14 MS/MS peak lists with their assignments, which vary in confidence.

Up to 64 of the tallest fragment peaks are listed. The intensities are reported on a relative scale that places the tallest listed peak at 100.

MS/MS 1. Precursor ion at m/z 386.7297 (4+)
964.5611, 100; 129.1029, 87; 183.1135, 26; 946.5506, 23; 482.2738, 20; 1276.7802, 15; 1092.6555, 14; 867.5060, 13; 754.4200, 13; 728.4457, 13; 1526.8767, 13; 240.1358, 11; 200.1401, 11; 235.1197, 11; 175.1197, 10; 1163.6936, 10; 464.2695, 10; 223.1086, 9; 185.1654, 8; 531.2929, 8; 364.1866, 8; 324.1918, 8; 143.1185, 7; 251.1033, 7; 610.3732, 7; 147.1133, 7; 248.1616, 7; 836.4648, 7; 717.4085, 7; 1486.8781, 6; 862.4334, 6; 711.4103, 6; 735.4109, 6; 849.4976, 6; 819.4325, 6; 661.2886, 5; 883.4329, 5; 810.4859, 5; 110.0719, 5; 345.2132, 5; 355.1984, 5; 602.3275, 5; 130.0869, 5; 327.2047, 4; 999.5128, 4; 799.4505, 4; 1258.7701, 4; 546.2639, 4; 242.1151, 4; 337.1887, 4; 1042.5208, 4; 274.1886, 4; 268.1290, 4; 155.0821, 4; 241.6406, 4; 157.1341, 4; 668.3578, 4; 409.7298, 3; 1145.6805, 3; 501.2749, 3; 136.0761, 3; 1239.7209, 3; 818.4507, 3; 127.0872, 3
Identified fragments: 964.5611 -> y9; 129.1029 -> y1-18; 946.5506 -> y9-18; 482.2738 -> y4; 1276.7802 -> y12; 1092.6555 -> y10; 867.5060 -> y8; 240.1358 -> a3; 200.1401 -> int. AK; 235.1197 -> int. PH; 1163.6936 -> y11; 364.1866 -> b4-17; 324.1918 -> int. Q[-17.0265]VL; 251.1033 -> b3-17; 610.3732 -> y5; 147.1133 -> y1; 248.1616 -> y2; 1486.8781 -> y14; 849.4976 -> y8-18; 810.4859 -> y7; 110.0719 -> immonium H; 355.1984 -> int. PGSI; 130.0869 -> y1-17; 1258.7701 -> y12-18; 242.1151 -> int. PGS; 268.1290 -> b3; 155.0821 -> int. PG; 241.6406 -> y4^2; 1145.6805 -> y11-18; 127.0872 -> int. PG-28
Rank 1: GQ[-17.0265]VLAKPGSIKPHTK
ID confidence: 65%
Other possibilities: none in contention

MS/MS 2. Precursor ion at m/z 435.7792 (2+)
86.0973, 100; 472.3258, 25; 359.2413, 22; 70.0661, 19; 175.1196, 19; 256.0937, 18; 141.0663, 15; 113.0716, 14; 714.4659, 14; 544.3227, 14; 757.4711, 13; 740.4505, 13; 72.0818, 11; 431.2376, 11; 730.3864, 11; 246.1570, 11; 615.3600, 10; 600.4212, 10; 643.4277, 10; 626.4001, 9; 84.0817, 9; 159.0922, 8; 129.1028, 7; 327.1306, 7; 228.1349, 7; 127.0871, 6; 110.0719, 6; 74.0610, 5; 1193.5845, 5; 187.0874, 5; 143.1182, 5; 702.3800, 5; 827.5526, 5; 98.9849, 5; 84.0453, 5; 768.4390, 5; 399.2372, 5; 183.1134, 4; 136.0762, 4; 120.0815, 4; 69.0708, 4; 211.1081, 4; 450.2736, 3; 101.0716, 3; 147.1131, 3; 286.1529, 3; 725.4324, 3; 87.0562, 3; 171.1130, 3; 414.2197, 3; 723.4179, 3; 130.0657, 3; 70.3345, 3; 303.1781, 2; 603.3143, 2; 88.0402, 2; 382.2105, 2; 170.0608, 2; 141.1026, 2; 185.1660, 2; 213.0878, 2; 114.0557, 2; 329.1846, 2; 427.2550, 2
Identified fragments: 86.0973 -> immonium L/I; 472.3258 -> y4; 359.2413 -> y3; 175.1196 -> y1; 757.4711 -> y6; 740.4505 -> y6-17; 246.1570 -> y2; 643.4277 -> y5; 626.4001 -> y5-17; 228.1349 -> b2; 399.2372 -> b3; 211.1081 -> b2-17; 286.1529 -> int. NK[+43.0058]; 87.0562 -> immonium N; 382.2105 -> b3-17
Rank 1: INK[+43.0058]LLAR
ID confidence: 90%
Other possibilities: none in contention
Matched intensity: 45%

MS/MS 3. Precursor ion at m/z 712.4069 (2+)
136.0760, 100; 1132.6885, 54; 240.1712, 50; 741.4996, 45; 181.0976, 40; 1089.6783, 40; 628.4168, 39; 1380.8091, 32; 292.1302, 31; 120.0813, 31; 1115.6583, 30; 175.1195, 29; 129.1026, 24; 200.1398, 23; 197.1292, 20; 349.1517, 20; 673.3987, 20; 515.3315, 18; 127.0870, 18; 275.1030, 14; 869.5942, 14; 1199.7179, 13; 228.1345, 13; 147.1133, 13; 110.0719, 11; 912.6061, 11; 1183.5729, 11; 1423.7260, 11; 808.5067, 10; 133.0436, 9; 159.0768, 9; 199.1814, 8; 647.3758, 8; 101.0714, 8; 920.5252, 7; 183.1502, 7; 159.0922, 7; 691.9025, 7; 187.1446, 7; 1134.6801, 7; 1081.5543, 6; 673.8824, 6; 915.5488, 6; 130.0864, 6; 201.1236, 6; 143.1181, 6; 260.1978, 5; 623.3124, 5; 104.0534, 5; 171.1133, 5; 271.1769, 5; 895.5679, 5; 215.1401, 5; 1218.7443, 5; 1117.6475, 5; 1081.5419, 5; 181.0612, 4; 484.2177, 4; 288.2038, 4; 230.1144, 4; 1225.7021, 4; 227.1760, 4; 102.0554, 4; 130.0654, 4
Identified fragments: 136.0760 -> immonium Y; 1132.6885 -> y9; 741.4996 -> y6; 628.4168 -> y5; 292.1302 -> b2; 1115.6583 -> y9-17; 175.1195 -> y1; 200.1398 -> int. IN-28; 349.1517 -> b3; 515.3315 -> y4; 275.1030 -> b2-17; 228.1345 -> int. IN; 912.6061 -> y7; 199.1814 -> int. II-28; 101.0714 -> immonium Q; 271.1769 -> y2-17; 895.5679 -> y7-17; 288.2038 -> y2; 227.1760 -> int. II
Rank 1: YQGYK[+43.0058]IINILR
ID confidence: 90%
Other possibilities: none in contention
Matched intensity: 47%

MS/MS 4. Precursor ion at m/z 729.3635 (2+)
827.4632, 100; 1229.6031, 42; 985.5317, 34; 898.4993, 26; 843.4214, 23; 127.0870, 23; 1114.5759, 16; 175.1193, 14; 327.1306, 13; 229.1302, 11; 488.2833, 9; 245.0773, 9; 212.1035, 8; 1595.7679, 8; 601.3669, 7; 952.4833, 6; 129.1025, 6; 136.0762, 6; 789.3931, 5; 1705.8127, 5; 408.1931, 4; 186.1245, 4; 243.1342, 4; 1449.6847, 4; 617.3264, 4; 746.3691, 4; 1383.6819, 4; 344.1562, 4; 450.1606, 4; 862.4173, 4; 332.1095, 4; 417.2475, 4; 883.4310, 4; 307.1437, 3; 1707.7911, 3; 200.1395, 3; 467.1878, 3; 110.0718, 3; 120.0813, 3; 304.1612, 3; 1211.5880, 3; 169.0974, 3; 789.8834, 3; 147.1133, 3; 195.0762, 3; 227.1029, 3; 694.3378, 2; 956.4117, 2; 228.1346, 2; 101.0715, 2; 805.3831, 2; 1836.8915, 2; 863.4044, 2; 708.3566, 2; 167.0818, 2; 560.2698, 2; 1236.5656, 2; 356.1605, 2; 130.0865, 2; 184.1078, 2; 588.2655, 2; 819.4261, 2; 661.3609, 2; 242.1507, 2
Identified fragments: 827.4632 -> y7; 1229.6031 -> y11; 985.5317 -> y9; 898.4993 -> y8; 1114.5759 -> y10; 175.1193 -> y1; 327.1306 -> b3-17; 229.1302 -> b2; 488.2833 -> y4; 245.0773 -> int. DE; 212.1035 -> b2-17; 601.3669 -> y5; 243.1342 -> int. EL; 1383.6819 -> y12-17; 344.1562 -> b3; 332.1095 -> int. DES; 417.2475 -> y3; 304.1612 -> y2; 1211.5880 -> y11-18; 169.0974 -> int. AP; 227.1029 -> int. PE
Rank 1: GK[+43.0058]DESAPELALER
ID confidence: 85%
Other possibilities: none in contention
Matched intensity: 64%

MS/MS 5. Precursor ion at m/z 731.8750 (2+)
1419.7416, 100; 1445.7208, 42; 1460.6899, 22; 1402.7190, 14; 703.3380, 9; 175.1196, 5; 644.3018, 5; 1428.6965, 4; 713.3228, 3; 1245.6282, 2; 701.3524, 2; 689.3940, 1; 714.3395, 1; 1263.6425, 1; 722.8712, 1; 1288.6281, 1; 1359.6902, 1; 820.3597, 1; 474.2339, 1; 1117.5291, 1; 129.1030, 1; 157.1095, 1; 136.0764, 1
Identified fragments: 175.1196 -> y1; 722.8712 -> parent-18^2; 1288.6281 -> b10; 474.2339 -> b4; 1117.5291 -> b9; 157.1095 -> y1-18
Rank 1: RTSEIC[+57.0215]EQLK[+43.0058]R
ID confidence: 40%
Other possibilities: none in contention

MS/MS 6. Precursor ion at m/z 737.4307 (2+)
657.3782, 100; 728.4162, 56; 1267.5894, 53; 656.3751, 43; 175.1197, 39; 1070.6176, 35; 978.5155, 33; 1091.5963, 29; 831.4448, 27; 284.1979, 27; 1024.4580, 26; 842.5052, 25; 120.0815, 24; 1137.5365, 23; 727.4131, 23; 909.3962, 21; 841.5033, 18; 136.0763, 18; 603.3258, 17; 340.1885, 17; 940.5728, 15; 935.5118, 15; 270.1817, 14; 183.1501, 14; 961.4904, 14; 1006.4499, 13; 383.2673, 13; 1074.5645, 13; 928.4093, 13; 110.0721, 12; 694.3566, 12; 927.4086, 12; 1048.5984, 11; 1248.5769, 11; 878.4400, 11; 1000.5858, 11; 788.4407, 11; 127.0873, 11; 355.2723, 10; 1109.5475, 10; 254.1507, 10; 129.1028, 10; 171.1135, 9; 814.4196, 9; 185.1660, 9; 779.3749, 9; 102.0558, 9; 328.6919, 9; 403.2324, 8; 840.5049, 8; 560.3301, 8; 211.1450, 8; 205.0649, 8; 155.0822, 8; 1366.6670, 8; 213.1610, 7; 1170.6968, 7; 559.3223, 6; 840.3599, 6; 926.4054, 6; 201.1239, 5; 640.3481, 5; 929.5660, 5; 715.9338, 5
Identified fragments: 175.1197 -> y1; 978.5155 -> y9; 1091.5963 -> y10; 831.4448 -> y8; 284.1979 -> b3; 120.0815 -> immonium F; 603.3258 -> y6; 270.1817 -> int. GLV; 961.4904 -> y9-17; 383.2673 -> b4; 1074.5645 -> y10-17; 355.2723 -> a4; 171.1135 -> b2; 814.4196 -> y8-17
Rank 1: IGLVLFGK[+43.0058]GNIGSR
ID confidence: 85%
Other possibilities: none in contention
Matched intensity: 26%

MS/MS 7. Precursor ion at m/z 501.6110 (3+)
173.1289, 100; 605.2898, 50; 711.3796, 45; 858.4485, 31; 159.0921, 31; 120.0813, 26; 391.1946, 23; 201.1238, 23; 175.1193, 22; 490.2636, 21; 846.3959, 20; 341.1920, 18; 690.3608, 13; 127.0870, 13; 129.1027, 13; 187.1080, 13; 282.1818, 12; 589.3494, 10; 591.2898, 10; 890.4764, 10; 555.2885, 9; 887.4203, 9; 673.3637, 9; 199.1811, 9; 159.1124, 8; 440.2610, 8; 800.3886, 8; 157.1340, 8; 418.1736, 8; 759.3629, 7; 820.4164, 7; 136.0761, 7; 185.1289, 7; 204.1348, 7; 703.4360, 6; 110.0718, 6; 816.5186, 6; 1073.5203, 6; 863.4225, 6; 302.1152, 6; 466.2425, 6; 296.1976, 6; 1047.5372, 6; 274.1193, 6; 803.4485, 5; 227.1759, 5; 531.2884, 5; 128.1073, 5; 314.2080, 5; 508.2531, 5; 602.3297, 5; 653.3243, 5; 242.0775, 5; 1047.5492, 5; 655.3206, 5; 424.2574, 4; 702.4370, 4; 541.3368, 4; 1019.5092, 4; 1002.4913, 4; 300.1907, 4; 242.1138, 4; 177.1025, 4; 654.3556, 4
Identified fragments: 605.2898 -> y5; 391.1946 -> y3; 175.1193 -> y1; 490.2636 -> y4; 846.3959 -> y7-17; 187.1080 -> b2; 282.1818 -> b3-18; 159.1124 -> a2; 759.3629 -> y6-17; 1073.5203 -> y10-17; 863.4225 -> y7; 296.1976 -> int. SLI-18; 314.2080 -> int. SLI; 541.3368 -> b6; 1019.5092 -> y9; 1002.4913 -> y9-17; 300.1907 -> b3
Rank 1: VSLIAGVSK[+43.0058]DVTDR
ID confidence: 90%
Other possibilities: none in contention
Matched intensity: 28%

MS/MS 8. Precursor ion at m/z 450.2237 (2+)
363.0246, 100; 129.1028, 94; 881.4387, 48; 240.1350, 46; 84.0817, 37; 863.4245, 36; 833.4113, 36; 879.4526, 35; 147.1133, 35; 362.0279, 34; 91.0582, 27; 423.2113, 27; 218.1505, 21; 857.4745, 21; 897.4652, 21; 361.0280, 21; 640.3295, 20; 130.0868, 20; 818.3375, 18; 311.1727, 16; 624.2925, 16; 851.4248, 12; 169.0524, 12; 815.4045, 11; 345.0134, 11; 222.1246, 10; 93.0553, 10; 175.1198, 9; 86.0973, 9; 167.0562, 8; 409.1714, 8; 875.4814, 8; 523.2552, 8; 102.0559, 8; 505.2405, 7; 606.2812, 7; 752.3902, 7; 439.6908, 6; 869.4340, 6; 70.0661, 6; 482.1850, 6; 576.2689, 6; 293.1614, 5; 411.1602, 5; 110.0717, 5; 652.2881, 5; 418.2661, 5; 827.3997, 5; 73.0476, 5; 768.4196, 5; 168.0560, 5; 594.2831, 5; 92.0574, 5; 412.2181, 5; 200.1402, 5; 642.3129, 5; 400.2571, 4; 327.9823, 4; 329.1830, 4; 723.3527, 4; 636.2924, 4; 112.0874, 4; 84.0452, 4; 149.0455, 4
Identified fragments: 129.1028 -> y1-18; 240.1350 -> b2-18; 84.0817 -> immonium K-17; 147.1133 -> y1; 218.1505 -> y2; 130.0868 -> y1-17; 311.1727 -> b3-18; 624.2925 -> y6-18; 86.0973 -> immonium L/I; 102.0559 -> a1; 752.3902 -> y7-18; 482.1850 -> b4; 418.2661 -> y4; 200.1402 -> y2-18; 400.2571 -> y4-18; 329.1830 -> b3; 84.0452 -> immonium E-18
Rank 1: EKAESLAK with an aluminium ion in place of three protons (+23.958 Da); the site is not settled
ID confidence: 90%
Other possibilities: none in contention
Species: Enterobacter cloacae

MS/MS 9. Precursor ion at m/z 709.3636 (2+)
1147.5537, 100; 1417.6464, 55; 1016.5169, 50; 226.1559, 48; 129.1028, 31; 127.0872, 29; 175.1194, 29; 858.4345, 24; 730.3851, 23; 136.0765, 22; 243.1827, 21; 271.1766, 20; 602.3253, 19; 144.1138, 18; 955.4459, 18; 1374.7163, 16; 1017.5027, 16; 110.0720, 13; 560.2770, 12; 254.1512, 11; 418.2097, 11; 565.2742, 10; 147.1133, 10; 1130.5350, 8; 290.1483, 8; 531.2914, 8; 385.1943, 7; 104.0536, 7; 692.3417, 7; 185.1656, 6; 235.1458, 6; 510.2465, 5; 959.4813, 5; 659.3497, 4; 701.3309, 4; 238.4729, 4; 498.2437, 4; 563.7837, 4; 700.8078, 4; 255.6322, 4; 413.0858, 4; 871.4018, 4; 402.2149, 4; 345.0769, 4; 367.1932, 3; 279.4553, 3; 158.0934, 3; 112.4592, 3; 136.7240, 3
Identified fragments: 1147.5537 -> y10; 1016.5169 -> y9; 175.1194 -> y1; 858.4345 -> y7; 730.3851 -> y6; 243.1827 -> a2; 271.1766 -> b2; 602.3253 -> y5; 144.1138 -> a1; 560.2770 -> b5; 254.1512 -> b2-17; 418.2097 -> y3; 565.2742 -> y10-18^2; 1130.5350 -> y10-17; 290.1483 -> y2; 531.2914 -> y4; 385.1943 -> b3-17; 104.0536 -> immonium M; 959.4813 -> y8; 402.2149 -> b3; 158.0934 -> y1-17
Rank 1: K[+43.0058]VMGTQQALQDR
ID confidence: 80%
Other possibilities: [+43.0058]-KVMGTQQALQDR (5%)
Same sequence; the site is what is uncertain.
Species: Enterobacter cloacae

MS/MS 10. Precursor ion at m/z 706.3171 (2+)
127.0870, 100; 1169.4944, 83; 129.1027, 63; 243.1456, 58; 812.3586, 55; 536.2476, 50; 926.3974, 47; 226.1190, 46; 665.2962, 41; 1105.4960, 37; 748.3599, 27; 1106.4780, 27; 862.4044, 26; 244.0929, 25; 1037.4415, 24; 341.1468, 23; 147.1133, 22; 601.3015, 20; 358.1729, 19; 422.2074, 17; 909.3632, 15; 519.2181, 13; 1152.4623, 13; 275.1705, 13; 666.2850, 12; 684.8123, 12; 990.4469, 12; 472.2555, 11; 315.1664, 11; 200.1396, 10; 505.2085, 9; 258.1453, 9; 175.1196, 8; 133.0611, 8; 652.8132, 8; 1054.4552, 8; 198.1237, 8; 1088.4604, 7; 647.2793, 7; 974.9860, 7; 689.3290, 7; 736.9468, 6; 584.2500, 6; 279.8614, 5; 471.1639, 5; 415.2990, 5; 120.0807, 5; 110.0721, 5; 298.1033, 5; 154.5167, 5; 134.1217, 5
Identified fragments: 1169.4944 -> y9; 129.1027 -> y1-18; 243.1456 -> b2; 812.3586 -> y6; 536.2476 -> y4; 926.3974 -> y7; 226.1190 -> b2-17; 665.2962 -> y5; 1105.4960 -> y9-64; 748.3599 -> y6-64; 862.4044 -> y7-64; 244.0929 -> int. DQ; 1037.4415 -> y8-17; 341.1468 -> b3-17; 147.1133 -> y1; 358.1729 -> b3; 422.2074 -> y3; 909.3632 -> y7-17; 519.2181 -> y4-17; 1152.4623 -> y9-17; 275.1705 -> y2; 990.4469 -> b8; 472.2555 -> y4-64; 505.2085 -> int. DQNF; 258.1453 -> y2-17; 1054.4552 -> y8; 647.2793 -> y5-18; 120.0807 -> immonium F
Rank 1: AK[+43.0058]DQNFENM[+15.9949]QK
ID confidence: 90%
Other possibilities: none in contention
Matched intensity: 73% | Species: Enterobacter cloacae

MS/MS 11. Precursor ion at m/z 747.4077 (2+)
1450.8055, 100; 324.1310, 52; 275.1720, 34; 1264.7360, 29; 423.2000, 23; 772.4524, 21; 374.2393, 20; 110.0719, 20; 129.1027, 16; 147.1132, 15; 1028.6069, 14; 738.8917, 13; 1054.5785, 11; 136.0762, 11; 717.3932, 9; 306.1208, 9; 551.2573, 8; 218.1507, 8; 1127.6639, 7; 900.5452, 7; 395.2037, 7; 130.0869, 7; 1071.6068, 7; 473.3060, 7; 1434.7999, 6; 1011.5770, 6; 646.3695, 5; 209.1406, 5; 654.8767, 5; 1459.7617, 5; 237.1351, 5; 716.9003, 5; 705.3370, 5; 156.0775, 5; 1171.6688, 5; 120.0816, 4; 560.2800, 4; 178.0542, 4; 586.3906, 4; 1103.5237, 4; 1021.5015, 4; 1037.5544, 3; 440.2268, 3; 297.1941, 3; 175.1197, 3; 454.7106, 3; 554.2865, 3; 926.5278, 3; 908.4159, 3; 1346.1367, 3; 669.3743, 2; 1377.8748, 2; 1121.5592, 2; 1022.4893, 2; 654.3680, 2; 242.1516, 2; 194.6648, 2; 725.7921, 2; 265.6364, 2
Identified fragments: 324.1310 -> b3; 275.1720 -> y3; 423.2000 -> b4; 772.4524 -> y8; 374.2393 -> y4; 110.0719 -> immonium H; 129.1027 -> y1-18; 147.1132 -> y1; 738.8917 -> parent-17^2; 1054.5785 -> y10-17; 306.1208 -> b3-18; 551.2573 -> b5; 218.1507 -> y2; 395.2037 -> a4; 130.0869 -> y1-17; 1071.6068 -> y10; 473.3060 -> y5; 209.1406 -> int. HV-28; 237.1351 -> int. HV; 705.3370 -> b6-17; 586.3906 -> y6; 1021.5015 -> b9; 454.7106 -> b8^2; 926.5278 -> y9-17; 908.4159 -> b8; 654.3680 -> y12^2
Rank 1: ADHVQK[+43.0058]GEIVVGAK
ID confidence: 90%
Other possibilities: none in contention
Matched intensity: 54%

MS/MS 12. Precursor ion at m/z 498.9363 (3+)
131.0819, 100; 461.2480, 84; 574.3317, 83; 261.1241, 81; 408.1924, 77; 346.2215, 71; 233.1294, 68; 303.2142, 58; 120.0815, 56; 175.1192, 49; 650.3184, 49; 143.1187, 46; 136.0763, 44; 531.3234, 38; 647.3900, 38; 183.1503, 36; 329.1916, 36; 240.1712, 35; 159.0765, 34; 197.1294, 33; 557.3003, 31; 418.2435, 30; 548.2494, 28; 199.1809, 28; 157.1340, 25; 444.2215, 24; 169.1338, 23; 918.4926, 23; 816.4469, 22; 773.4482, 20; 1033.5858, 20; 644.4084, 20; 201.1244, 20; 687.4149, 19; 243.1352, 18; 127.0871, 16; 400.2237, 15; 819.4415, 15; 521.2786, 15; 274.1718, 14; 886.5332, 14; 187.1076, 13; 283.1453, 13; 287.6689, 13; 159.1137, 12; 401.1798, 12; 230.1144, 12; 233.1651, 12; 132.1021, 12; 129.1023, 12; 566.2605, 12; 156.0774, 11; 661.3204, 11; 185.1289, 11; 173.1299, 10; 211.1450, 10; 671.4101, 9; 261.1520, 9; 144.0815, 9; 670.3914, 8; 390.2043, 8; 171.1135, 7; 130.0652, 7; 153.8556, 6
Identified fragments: 131.0819 -> a2; 461.2480 -> y3; 574.3317 -> y4; 261.1241 -> int. PY; 408.1924 -> int. PYF; 346.2215 -> y2; 233.1294 -> int. PY-28; 120.0815 -> immonium F; 175.1192 -> y1; 650.3184 -> int. PYFLE; 136.0763 -> immonium Y; 329.1916 -> y2-17; 159.0765 -> b2; 557.3003 -> y4-17; 548.2494 -> b5-18; 444.2215 -> y3-17; 687.4149 -> y5; 243.1352 -> int. LE; 400.2237 -> y6-17^2; 521.2786 -> int. PYFL; 287.6689 -> y4^2; 401.1798 -> b4-18; 566.2605 -> b5; 670.3914 -> y5-17; 390.2043 -> int. FLE
Rank 1: SAPYFLEILDK[+43.0058]R
ID confidence: 90%
Other possibilities: none in contention
Matched intensity: 58%

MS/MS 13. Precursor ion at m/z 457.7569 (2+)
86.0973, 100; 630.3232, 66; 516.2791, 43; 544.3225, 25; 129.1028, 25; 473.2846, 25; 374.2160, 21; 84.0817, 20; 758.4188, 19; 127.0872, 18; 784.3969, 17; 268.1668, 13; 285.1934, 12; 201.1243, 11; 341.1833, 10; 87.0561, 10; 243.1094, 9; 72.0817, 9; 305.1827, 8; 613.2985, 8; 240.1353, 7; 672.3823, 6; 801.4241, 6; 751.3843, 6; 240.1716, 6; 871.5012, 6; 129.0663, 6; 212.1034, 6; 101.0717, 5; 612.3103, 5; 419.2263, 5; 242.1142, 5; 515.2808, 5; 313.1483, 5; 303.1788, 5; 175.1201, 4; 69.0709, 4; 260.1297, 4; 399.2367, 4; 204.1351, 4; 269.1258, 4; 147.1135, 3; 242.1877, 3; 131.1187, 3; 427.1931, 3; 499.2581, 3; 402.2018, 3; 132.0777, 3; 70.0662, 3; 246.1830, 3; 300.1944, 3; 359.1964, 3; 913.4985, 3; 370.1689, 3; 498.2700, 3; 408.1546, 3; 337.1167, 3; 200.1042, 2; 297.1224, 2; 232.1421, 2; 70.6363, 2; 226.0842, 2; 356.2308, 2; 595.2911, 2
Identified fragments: 86.0973 -> immonium L/I; 630.3232 -> y6; 516.2791 -> y5; 129.1028 -> y1-18; 84.0817 -> immonium K-17; 784.3969 -> y7-17; 268.1668 -> b2-17; 285.1934 -> b2; 87.0561 -> immonium N; 305.1827 -> y3; 613.2985 -> y6-17; 240.1353 -> b4-17^2; 801.4241 -> y7; 212.1034 -> int. NP; 612.3103 -> y6-18; 419.2263 -> y4; 399.2367 -> b3; 204.1351 -> y2; 147.1135 -> y1; 427.1931 -> int. NPNT; 499.2581 -> y5-17; 402.2018 -> y4-17; 70.0662 -> immonium P; 498.2700 -> y5-18
Rank 1: IK[+43.0058]NPNTGK
ID confidence: 90%
Other possibilities: none in contention
Matched intensity: 59%

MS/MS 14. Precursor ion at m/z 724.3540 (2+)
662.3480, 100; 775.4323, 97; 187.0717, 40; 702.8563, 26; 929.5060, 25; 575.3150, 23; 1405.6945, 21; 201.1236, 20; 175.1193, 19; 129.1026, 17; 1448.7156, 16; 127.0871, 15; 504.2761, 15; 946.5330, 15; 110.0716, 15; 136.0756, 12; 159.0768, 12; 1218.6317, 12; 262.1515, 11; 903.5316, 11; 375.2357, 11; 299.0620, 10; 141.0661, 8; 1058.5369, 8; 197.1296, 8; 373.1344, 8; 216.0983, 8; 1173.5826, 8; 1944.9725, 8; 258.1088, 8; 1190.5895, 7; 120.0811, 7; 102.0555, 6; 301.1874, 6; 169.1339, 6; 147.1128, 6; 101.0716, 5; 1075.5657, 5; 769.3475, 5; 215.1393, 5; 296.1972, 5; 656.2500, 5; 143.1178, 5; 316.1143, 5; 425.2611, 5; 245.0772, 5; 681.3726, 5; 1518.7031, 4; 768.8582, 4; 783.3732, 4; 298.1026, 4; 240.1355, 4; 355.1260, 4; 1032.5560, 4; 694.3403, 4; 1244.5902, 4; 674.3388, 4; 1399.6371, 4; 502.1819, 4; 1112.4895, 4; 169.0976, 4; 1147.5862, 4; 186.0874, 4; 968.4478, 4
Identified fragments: 662.3480 -> y6; 775.4323 -> y7; 187.0717 -> b2; 929.5060 -> y8-17; 575.3150 -> y5; 201.1236 -> int. LS; 175.1193 -> y1; 504.2761 -> y4; 946.5330 -> y8; 159.0768 -> a2; 262.1515 -> y2; 375.2357 -> y3; 373.1344 -> b4; 1173.5826 -> y10-17; 258.1088 -> b3; 102.0555 -> immonium E; 656.2500 -> b6-17; 316.1143 -> int. EAD; 245.0772 -> int. DE; 298.1026 -> int. EAD-18; 355.1260 -> b4-18; 502.1819 -> b5
Rank 1: GEADEK[+43.0058]LSAELSR
ID confidence: 90%
Other possibilities: none in contention
Matched intensity: 58% | Species: Enterobacter cloacae

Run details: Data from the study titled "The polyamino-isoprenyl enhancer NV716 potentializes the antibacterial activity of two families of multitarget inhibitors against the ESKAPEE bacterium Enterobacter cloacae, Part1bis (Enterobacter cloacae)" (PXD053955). Material from Enterobacter cloacae was analysed. The study tests whether the membrane-permeabilizing enhancer NV716 lets oxadiazolone (OX) and cyclipostin/cyclophostin (CyC) inhibitors act on Enterobacter cloacae. It identifies their protein targets by click-chemistry activity-based protein profiling. Cultures were treated with alkyne probes iBPyneOX or CyC32yne plus NV716, or DMSO plus NV716 as the control. Biotin-clicked proteins were enriched on streptavidin and compared by label-free quantification. Peptides were generated by digestion with trypsin. Which instrument? Q Exactive Plus. These are deconvoluted peaks, so an ion of higher charge, the precursor included, can appear at its 1+ m/z.